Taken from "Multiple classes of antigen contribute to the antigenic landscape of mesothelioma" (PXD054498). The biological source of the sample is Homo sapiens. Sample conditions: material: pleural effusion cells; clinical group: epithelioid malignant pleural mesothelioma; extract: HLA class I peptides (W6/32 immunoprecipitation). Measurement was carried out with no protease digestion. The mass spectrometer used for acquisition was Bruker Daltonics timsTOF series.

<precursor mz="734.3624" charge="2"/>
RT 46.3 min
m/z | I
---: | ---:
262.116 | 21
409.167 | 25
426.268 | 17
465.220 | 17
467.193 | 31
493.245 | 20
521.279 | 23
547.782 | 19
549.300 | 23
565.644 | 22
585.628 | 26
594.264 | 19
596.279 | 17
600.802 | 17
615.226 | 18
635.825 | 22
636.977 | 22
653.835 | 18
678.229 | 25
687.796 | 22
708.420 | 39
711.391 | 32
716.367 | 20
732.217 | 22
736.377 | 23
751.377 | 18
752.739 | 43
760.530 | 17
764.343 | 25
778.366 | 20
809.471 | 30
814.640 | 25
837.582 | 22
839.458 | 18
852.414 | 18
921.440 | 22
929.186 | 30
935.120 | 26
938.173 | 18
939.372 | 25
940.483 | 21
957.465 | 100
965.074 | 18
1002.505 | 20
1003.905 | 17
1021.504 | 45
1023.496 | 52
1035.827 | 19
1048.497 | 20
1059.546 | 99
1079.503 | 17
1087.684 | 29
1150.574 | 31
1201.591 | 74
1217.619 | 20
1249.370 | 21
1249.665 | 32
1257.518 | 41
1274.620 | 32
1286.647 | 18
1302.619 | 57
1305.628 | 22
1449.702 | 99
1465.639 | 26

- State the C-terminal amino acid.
  The residue is phenylalanine (F).

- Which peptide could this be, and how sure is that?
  {"YSGTGYKLSPFTF": 0.99}

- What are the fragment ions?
  - 409.167: b4
- 426.268: KLSP internal
- 493.245: y4-H2O
- 521.279: y9-H2O^2
- 600.802: y11-NH3^2
- 711.391: y6
- 839.458: y7
- 852.414: b8-H2O
- 957.465: b9
- 1002.505: y8
- 1059.546: y9
- 1201.591: b11
- 1217.619: y11
- 1274.620: a12
- 1286.647: y12-H2O
- 1302.619: b12